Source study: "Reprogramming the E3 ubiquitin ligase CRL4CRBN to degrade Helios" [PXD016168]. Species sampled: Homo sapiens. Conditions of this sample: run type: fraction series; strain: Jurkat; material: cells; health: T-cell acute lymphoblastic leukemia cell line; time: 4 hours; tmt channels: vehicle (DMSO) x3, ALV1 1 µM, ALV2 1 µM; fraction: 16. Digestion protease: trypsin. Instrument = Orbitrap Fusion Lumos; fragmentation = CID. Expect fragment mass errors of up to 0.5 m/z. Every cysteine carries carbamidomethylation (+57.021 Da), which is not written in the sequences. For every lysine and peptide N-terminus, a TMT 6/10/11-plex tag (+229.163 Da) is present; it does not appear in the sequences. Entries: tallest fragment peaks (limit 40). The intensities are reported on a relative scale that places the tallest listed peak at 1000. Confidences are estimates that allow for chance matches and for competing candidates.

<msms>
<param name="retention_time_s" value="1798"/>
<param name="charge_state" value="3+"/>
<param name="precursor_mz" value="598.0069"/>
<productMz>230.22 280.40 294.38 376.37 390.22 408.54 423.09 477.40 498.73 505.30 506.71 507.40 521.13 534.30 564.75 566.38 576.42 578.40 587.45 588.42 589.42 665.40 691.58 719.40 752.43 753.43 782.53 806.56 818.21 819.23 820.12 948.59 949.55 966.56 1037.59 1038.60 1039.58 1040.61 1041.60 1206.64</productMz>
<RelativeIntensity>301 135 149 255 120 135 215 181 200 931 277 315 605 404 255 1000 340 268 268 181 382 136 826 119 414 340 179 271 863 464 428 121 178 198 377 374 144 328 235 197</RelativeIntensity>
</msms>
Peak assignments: y1 376.37 | y2 505.30 | y3 665.40 | y4 752.43 | y6 948.59 | b1 587.45 | b1++ 294.38 | b3++ 423.09 | b5 1040.61 | b5++ 521.13 | b6++ 564.75 | b5 isotope 1041.60
Putative peptide: KPCPVSCEK
Probability: 99%
Molecular formula: C69[13C]12H137N16[15N]3O21S2; Calculated monoisotopic mass: 1790.9991 Da; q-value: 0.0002; Source protein: Zinc finger CCCH-type antiviral protein 1-like (ZC3HAV1L, Q96H79); Location: 292-300; Measured neutral mass: 1790.999 Da; Order not shown by the fragments: P2-C3, P4-V5